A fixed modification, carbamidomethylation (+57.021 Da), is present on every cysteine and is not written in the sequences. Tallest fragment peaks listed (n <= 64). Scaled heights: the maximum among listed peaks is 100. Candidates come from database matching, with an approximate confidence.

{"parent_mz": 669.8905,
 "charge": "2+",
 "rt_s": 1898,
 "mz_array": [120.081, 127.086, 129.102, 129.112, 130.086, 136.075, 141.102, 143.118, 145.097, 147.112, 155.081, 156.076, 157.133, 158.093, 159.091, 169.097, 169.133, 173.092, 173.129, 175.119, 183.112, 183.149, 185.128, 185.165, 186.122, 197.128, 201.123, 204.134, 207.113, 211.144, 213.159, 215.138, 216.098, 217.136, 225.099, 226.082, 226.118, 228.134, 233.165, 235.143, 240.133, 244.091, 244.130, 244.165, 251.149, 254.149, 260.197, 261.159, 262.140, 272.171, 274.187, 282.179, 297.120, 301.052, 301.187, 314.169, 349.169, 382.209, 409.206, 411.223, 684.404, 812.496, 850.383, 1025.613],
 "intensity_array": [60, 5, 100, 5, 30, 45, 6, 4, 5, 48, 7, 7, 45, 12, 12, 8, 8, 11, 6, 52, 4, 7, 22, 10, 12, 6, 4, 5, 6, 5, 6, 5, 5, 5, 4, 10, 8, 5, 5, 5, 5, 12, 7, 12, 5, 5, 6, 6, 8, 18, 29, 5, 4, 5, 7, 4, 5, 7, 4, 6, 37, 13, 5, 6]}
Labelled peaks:
175.12 y1 +R
274.19 y2 +V
684.40 y6
812.50 y7 +K
1025.61 y9 +NV
185.13 b2 +AI
314.17 b3 +E
158.09 y1-NH3
157.13 a2
282.18 PAL internal
411.22 PALE internal
129.11 imm. R
Best match: AIENVKPALEVR (high, 98%)
PTMs: none
Molecular formula: C59H103N17O18
Precursor error: -0.2 ppm
Share of listed intensity explained: 28%
Cleavages seen: 6 of 11
Measured neutral mass: 1337.766 Da

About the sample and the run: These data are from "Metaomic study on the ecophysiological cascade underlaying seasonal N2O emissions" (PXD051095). Long-term metaproteomics, resolved with metagenomes, was combined with ex situ kinetic tests to study the ecophysiology of a nitrous oxide (N2O)-emitting wastewater treatment plant community across seasons. The aim was to find the environmental and operational triggers of nitrification imbalance that lead to N2O emissions. Runs are activated sludge biomass samples collected over time. Bead-beating in TEAB/NaDOC/B-PER, TCA precipitation, urea, DTT/IAA, trypsin digestion, HLB SPE; nanoLC C18 150-min gradient on Q Exactive Plus, DDA top10 HCD. Experimental condition: organism: wastewater treatment plant microbial community; extract: total protein, tryptic peptides. Digestion protease: trypsin. Measured on Q Exactive Plus (HCD).